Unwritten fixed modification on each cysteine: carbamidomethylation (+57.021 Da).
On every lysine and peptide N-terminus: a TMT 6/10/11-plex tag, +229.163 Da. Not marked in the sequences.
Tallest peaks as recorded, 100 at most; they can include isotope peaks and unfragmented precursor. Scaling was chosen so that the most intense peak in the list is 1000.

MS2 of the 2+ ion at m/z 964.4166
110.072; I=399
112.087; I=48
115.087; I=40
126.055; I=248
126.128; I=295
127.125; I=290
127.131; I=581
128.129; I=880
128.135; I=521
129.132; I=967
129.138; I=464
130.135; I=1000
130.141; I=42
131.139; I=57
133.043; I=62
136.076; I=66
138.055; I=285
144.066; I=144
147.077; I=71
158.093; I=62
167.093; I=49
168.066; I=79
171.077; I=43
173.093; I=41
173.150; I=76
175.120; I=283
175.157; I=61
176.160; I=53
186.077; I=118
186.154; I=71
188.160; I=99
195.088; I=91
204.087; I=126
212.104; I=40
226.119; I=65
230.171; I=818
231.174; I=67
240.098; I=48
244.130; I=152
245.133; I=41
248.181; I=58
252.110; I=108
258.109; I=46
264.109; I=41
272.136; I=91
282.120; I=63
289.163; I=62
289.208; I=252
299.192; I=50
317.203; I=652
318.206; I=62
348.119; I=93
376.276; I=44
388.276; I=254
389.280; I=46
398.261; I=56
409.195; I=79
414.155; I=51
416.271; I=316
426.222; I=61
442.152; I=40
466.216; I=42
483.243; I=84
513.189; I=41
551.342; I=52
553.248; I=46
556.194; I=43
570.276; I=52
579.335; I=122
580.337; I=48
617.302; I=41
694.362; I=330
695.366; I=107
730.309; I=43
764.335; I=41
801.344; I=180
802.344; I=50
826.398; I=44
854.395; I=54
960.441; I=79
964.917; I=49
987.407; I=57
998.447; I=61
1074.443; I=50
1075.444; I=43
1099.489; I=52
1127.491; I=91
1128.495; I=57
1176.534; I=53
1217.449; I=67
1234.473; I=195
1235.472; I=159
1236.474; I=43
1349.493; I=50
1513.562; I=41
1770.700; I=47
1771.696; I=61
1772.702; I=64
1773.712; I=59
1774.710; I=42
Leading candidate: SVYN[Deamidated]CSGEACSGHNR (very high)
Explained intensity: 80%; Bond coverage: 14 of 14; Stretches of unproven order: none
What each peak is: 130.14: reporter ion, 129.13: reporter ion, 128.13: reporter ion, 230.17: whole tag, 317.20: b1, 127.13: reporter ion, 128.14: reporter ion, 129.14: reporter ion, 110.07: immonium H, 694.36: b4, 416.27: b2, 126.13: reporter ion, 127.13: reporter ion, 175.12: y1, 388.28: a2, 289.21: a1, 1234.47: y11, 801.34: y7, 1235.47: y11+i, 579.34: b3, 252.11: internal HN, 695.37: b4+i, 195.09: internal GH, 272.14: y2-NH3, 1127.49: b8, 483.24: y4, 409.20: y3-NH3, 231.17: whole tag+i, 1217.45: y11-NH3, 136.08: immonium Y, 282.12: internal SGH, 289.16: y2, 133.04: immonium C(cam), 318.21: b1+i, 158.09: y1-NH3, 426.22: y3, 998.45: b7, 987.41: y9, 131.14: reporter ion, 1128.50: b8+i, 398.26: b2-H2O, 854.40: b5, 551.34: a3, 1099.49: a8, 570.28: y5, 802.34: y7+i, 1349.49: y12, 1074.44: y10, 167.09: internal GH-CO, 580.34: b3+i, 240.10: internal GEA-H2O, 112.09: immonium R-NH3, 258.11: internal GEA, 553.25: y5-NH3, 389.28: a2+i, 826.40: a5, 730.31: y6, 1236.47: y11+2i, 1075.44: y10+i, 130.14: reporter ion, 466.22: y4-NH3, 264.11: internal SGH-H2O, 442.15: internal CSGH

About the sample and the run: Taxon: Mus musculus. Conditions of this sample: strain: C57BL/6J; material: pancreatic islets.